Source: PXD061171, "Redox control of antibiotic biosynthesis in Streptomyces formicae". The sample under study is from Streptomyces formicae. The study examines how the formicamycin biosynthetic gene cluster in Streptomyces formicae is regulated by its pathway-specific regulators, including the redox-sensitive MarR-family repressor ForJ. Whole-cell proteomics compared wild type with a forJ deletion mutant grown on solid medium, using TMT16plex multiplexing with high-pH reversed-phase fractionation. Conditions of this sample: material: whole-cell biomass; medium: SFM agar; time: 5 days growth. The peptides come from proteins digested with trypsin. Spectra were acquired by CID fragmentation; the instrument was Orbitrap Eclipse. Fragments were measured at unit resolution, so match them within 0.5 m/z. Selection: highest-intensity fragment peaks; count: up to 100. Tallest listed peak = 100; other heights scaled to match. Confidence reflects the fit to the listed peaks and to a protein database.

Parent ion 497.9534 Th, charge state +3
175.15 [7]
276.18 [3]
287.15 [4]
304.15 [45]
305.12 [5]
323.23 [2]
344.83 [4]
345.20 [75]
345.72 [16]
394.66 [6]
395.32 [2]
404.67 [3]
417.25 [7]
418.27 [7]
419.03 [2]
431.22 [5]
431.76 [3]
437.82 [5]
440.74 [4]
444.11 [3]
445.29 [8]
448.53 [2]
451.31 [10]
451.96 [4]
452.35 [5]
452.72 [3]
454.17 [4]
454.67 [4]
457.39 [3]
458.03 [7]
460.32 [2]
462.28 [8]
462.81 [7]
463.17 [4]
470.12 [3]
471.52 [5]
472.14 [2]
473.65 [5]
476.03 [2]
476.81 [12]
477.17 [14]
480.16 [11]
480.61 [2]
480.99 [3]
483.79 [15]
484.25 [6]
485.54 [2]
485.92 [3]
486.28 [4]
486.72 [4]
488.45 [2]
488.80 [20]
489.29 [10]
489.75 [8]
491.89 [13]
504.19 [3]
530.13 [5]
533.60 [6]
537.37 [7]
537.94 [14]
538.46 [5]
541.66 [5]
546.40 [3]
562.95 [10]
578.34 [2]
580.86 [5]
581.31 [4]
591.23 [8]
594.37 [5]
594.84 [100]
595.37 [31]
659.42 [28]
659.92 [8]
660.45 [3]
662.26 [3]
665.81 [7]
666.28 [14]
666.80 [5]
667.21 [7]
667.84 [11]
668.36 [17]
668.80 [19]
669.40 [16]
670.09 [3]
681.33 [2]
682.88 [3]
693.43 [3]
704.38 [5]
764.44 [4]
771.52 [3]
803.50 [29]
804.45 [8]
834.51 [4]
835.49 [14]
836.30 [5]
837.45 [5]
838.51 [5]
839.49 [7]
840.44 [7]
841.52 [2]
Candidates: {"(tmtpro)-RIDVLSAEER": "98%"}
Modified residues: a TMTpro tag on the N-terminus; Bonds covered: 6 of 9; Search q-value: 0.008; Source protein: Siderophore biosynthesis non-ribosomal peptide synthetase modules, Bacillibactin synthetase component F (KY5_0656c, A0A291Q2H8); Location: 1495-1504; Taxon: Streptomyces formicae; Neutral mass: 1490.838 Da; Order not shown by the fragments: R1-D3, A7-E8
Peak annotations:
594.84	b8++
345.20	b3++
304.15	y2+
803.50	y7+
659.42	b9++
804.45	y7+ 13C
591.23	y5+
175.15	y1+
704.38	y6+
504.19	y4+